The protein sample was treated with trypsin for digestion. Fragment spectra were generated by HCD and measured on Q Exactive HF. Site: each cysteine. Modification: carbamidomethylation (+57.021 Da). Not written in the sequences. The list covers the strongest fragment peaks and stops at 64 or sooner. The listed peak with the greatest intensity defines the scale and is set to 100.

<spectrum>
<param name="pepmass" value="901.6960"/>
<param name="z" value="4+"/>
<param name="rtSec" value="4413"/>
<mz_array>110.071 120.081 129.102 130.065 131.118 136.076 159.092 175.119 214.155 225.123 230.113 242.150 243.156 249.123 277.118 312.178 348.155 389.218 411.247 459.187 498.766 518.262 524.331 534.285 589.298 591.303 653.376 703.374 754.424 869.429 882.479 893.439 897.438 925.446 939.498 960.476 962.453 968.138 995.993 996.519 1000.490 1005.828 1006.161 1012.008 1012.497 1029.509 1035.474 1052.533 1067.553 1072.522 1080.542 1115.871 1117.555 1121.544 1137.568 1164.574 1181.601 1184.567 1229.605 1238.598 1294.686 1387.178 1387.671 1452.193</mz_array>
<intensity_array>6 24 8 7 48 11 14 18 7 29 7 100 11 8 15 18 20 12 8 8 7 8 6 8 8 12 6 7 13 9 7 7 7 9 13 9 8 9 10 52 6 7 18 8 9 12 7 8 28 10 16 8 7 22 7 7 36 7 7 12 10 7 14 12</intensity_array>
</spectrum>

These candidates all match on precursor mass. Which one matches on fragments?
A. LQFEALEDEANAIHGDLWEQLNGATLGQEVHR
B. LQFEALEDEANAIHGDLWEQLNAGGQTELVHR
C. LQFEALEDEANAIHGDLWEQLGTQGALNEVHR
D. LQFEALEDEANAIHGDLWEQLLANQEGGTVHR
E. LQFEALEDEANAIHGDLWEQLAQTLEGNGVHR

Option B.

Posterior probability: 99%
Ions assigned:
175.119	y1
312.178	y2
411.247	y3
524.331	y4
653.376	y5
754.424	y6
882.479	y7
939.498	y8
996.519	y9
498.766	y9^2+
1067.553	y10
534.285	y10^2+
1181.601	y11
591.303	y11^2+
1294.686	y12
869.429	y15^2+
1012.008	y18^2+
1080.542	y19^2+
1229.605	y22^2+
1387.178	y25^2+
968.138	y26^3+
1005.828	y27^3+
1029.509	y28^3+
1072.522	y29^3+
1121.544	y30^3+
242.150	b2
389.218	b3
518.262	b4
589.298	b5
1164.574	y11-NH3
703.374	y13-NH3^2+
225.123	b2-NH3
925.446	b17-NH3^2+
214.155	a2
897.438	prec-NH3^4+
230.113	int(QT)
249.123	int(FE-CO)
277.118	int(FE)
348.155	int(FEA)
110.071	Imm-H
120.081	Imm-F
159.092	Imm-W
1006.161	y27^3+ isotope
1387.671	y25^2+ isotope